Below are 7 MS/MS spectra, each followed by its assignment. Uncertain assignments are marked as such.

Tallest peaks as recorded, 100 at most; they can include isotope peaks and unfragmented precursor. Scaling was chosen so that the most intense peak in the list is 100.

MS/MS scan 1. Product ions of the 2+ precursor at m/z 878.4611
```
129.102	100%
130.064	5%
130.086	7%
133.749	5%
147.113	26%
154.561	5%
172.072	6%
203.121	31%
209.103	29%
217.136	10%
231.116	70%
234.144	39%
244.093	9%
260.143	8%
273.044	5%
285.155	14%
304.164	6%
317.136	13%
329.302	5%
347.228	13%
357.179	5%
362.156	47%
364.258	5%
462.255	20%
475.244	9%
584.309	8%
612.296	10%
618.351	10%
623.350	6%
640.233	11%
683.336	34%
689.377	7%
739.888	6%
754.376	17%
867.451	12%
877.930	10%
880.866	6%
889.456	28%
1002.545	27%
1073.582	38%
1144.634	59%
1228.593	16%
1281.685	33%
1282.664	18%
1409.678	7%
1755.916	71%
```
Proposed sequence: VMMIHAALAEAGVDLSK
How sure: almost certain, 99%
Formula: C76H130N20O23S2; Precursor mass error: +1.0 ppm; Explained intensity: 81%; Protein: Nicotinamide-nucleotide adenylyltransferase (NVIE_022370, A0A060HM07); Taxon: Nitrososphaera viennensis
Explained peaks: y1-H2O 129.10 | y1-NH3 130.09 | y1 147.11 | a2 203.12 | int. HA 209.10 | b2 231.12 | y2 234.14 | y3 347.23 | int. EAGV 357.18 | b3 362.16 | y4 462.26 | b4 475.24 | b5 612.30 | y6 618.35 | b6 683.34 | y7 689.38 | b7 754.38 | b8 867.45 | y9 889.46 | y10 1002.55 | y11 1073.58 | y12 1144.63 | y13 1281.69 | b14 1409.68 | precursor 1755.92

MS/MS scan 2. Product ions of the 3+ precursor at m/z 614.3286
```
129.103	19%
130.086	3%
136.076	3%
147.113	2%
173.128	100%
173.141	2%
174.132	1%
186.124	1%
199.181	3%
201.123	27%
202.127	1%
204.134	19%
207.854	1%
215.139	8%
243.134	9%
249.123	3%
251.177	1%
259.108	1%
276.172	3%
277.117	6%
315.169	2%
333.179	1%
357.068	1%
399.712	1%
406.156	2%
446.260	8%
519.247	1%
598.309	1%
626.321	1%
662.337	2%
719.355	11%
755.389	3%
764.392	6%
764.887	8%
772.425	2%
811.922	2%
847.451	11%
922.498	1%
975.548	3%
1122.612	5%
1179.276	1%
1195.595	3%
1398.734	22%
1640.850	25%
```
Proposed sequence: SLLEFEFKKGTDLEGK
How sure: almost certain, 99%
Formula: C84H133N19O27; Precursor mass error: +1.2 ppm; Explained intensity: 93%; Protein: Putative hydroxymethylglutaryl-CoA synthase (hcs, A0A060HLX3); Taxon: Nitrososphaera viennensis
Explained peaks: y1-H2O 129.10 | y1-NH3 130.09 | y1 147.11 | a2 173.13 | a2 13C 174.13 | y2-H2O 186.12 | b2 201.12 | b2 13C 202.13 | y2 204.13 | int. LE-CO 215.14 | int. LE 243.13 | int. EF-CO 249.12 | int. EF-H2O 259.11 | int. FK 276.17 | int. EF 277.12 | y3-H2O 315.17 | y3 333.18 | y4 446.26 | int. LEFE 519.25 | y6 662.34 | b6 719.36 | y13-H2O++ 755.39 | y13++ 764.39 | y13++ 13C 764.89 | y14-H2O++ 811.92 | y8 847.45 | y9 975.55 | b9 1122.61 | y12 1398.73 | y14 1640.85

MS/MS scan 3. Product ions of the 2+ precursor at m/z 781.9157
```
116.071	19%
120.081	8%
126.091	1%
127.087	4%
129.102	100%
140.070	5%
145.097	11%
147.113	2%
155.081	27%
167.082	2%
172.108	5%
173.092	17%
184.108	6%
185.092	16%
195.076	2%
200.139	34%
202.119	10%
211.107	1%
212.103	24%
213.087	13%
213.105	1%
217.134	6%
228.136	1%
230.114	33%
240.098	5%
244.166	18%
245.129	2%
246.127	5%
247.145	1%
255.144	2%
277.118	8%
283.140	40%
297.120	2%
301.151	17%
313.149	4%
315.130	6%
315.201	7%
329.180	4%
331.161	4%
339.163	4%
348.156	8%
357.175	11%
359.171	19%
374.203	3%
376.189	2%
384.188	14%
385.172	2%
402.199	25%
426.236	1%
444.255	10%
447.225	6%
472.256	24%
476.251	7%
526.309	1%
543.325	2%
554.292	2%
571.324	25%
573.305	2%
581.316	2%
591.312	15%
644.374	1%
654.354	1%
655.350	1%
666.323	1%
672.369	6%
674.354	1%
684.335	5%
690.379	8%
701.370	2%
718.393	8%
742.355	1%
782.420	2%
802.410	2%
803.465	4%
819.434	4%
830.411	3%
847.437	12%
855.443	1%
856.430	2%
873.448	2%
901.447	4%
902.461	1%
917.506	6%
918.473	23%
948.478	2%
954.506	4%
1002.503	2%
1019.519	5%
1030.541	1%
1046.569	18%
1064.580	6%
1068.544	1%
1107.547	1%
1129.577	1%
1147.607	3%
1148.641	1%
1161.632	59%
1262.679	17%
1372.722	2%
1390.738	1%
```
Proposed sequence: ATQTPFNLVFEAKP
How sure: almost certain, 99%
Formula: C73H111N17O21; Precursor mass error: +1.8 ppm; Explained intensity: 67%; Protein: Methyltransferase type 12 (NVIE_007040, A0A060HHA2); Taxon: Nitrososphaera viennensis
Explained peaks: y1 116.07 | immonium F 120.08 | a2 145.10 | b2-H2O 155.08 | b2 173.09 | int. AK 200.14 | int. TQ-CO 202.12 | int. TQ-H2O 212.10 | int. TQ-H2O 13C 213.11 | int. PF-CO 217.13 | int. NL 228.14 | int. TQ 230.11 | y2 244.17 | int. PF 245.13 | int. VF 247.15 | int. FE 277.12 | b3-H2O 283.14 | b3 301.15 | int. TQT-H2O 313.15 | y3 315.20 | int. EAK 329.18 | int. TQT 331.16 | int. FEA 348.16 | int. PFN 359.17 | a4 374.20 | int. VFE 376.19 | b4-H2O 384.19 | b4-NH3 385.17 | b4 402.20 | y4-H2O 426.24 | int. VFEA 447.23 | int. PFNL 472.26 | int. FEAK 476.25 | int. PFNLV 571.32 | y5-H2O 573.31 | y10++ 581.32 | y5 591.31 | y6-H2O 672.37 | y6 690.38 | int. PFNLVF 718.39 | b7-H2O 742.36 | y7 803.47 | b8-H2O 855.44 | b8-NH3 856.43 | b8 873.45 | y8 917.51 | b9-H2O 954.51 | y9-H2O 1046.57 | y9 1064.58 | y10 1161.63 | y11 1262.68 | y12-H2O 1372.72 | y12 1390.74

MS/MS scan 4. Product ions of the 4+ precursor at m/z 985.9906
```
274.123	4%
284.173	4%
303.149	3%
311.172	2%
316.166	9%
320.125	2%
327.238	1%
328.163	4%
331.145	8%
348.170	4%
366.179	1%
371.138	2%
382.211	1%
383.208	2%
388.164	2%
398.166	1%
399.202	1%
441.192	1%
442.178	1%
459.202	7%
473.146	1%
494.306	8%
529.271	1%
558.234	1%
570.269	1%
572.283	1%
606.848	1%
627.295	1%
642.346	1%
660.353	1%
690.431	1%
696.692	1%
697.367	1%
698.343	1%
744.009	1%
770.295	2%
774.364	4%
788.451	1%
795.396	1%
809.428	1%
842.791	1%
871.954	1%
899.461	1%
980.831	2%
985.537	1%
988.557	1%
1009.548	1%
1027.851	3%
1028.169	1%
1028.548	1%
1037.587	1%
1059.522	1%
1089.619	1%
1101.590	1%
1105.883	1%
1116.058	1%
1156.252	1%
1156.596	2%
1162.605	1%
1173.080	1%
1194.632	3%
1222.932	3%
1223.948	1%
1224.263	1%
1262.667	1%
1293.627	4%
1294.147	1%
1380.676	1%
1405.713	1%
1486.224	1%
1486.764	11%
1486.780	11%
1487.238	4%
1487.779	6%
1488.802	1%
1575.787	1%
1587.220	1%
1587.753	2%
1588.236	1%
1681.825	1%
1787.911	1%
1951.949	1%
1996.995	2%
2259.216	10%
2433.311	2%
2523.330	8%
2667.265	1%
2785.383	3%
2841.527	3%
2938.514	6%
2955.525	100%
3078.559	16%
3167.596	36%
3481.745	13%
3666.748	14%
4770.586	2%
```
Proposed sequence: AMGAQPAFPVNASLNEIAAHYTAEPGDQTTVKEGDVLK
How sure: about even, 60%
Alternative assignments: something else (about even, 40%)
Explained peaks: a4 303.15 | int. PVN 311.17 | int. PAF 316.17 | b4 331.15 | int. PVNA 382.21 | int. MGAQ 388.16 | int. PGDQ 398.17 | b5-H2O 441.19 | b5-NH3 442.18 | b5 459.20 | b7 627.30 | y6-H2O 642.35 | y6 660.35 | b8 774.36 | y7 788.45 | y10 1089.62 | y14 1486.78 | y14 13C 1487.78 | y30-NH3++ 1575.79 | y17 1787.91 | y30 3167.60

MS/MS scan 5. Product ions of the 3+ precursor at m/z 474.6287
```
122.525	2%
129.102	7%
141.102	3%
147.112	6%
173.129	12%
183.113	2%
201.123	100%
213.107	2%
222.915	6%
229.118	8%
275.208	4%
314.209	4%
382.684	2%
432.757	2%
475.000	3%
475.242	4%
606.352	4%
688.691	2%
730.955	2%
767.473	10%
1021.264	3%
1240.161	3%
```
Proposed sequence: DLSLLLHLLEKK
How sure: highly likely, 90%
Formula: C66H116N16O18; Precursor mass error: -0.8 ppm; Explained intensity: 72%; Protein: phosphoserine phosphatase (serB, A0A060HHJ7); Taxon: Nitrososphaera viennensis
Explained peaks: y1-H2O 129.10 | y1 147.11 | a2 201.12 | b2 229.12 | y2 275.21 | int. LSL 314.21 | y6 767.47

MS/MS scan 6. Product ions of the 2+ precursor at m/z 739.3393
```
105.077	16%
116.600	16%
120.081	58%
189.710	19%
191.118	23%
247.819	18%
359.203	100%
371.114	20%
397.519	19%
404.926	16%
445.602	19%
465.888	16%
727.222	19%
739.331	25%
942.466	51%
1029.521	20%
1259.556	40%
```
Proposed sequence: FADDSPDGKWPSR
How sure: highly likely, 90%
Formula: C65H92N18O22; Precursor mass error: +0.5 ppm; Explained intensity: 59%; Protein: Putative histidine triad protein (NVIE_004710, A0A060HN65); Taxon: Nitrososphaera viennensis
Explained peaks: immonium F 120.08 | a2 191.12 | y3 359.20 | y8 942.47 | y9 1029.52 | y11 1259.56

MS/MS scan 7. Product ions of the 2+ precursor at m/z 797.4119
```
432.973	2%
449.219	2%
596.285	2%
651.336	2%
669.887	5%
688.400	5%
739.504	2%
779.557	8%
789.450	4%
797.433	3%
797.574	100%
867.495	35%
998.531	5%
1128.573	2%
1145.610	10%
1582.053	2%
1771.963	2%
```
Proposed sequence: FGLMFMPDLPNALK
How sure: about even, 60%
Alternative assignments: something else (about even, 40%)
Explained peaks: b4 449.22 | b5 596.29 | y8 867.50 | y9 998.53 | y10-NH3 1128.57 | y10 1145.61

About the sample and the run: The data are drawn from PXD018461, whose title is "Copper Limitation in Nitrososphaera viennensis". Derived from Nitrososphaera viennensis EN76. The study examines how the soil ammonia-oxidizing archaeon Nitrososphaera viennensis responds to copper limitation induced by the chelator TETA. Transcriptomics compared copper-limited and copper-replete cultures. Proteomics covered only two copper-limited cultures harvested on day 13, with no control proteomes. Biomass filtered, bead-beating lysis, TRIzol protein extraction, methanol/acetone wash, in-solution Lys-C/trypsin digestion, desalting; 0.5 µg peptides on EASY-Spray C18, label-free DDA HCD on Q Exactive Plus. Proteins were subjected to digestion with trypsin. Acquisition instrument: Q Exactive Plus. Charge deconvolution was applied to those fragments whose charge was readable.